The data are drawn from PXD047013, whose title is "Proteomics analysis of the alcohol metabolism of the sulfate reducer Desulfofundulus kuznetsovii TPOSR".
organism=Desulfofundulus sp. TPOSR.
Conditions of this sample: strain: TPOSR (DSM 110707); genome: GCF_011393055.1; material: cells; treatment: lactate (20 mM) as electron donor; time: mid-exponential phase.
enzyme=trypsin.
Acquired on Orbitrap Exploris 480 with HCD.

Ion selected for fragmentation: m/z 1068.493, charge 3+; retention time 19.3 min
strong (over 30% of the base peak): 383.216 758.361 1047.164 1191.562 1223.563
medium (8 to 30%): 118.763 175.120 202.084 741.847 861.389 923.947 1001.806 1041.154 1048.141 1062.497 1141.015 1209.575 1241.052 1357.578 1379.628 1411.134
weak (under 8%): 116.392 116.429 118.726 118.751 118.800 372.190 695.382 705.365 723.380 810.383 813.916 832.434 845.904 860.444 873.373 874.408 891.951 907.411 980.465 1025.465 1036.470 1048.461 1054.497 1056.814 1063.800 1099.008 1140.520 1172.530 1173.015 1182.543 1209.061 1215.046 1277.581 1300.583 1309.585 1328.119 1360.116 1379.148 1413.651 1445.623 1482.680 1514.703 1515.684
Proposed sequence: SNLGLTHHM(+15.99)FGRDHAGVGTYYDPYDAHR
Estimated probability: 99%
Competing matches: none in contention
Modifications: oxidation on M9
Molecular formula: C140H199N43O43S
Calculated mass: 3202.4428 Da
Share of listed intensity explained: 68%
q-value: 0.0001
From protein: sulfate adenylyltransferase (SAMN02745219_03055, A0A1M6L4S9)
Observed mass: 3202.457 Da
Order not shown by the fragments: S1-N2, L3-G4, G11-D13, T19-Y20, Y21-D22, P23-D25, A26-H27
Assigned peaks: 758.361 -> y6, 1047.164 -> precursor-CH4SO+++, 1223.563 -> b22++, 383.216 -> y3, 1062.497 -> precursor-H2O+++, 175.120 -> y1, 741.847 -> b13++, 861.389 -> y15++, 1241.052 -> y21++, 1141.015 -> y20-CH4SO++ M+1, 1357.578 -> y11, 923.947 -> b17++, 202.084 -> b2, 1411.134 -> b25++, 845.904 -> b15++, 1036.470 -> y8, 1140.520 -> y20-CH4SO++, 860.444 -> b8, 723.380 -> b7, 1309.585 -> y22++, 810.383 -> b14++, 372.190 -> b4, 1025.465 -> y18++, 1172.530 -> y20++, 1099.008 -> y19++, 1360.116 -> y23++, 1482.680 -> b13, 1277.581 -> y22-CH4SO++, 705.365 -> b7-H2O, 874.408 -> b16++, 1215.046 -> b22-NH3++, 1300.583 -> y10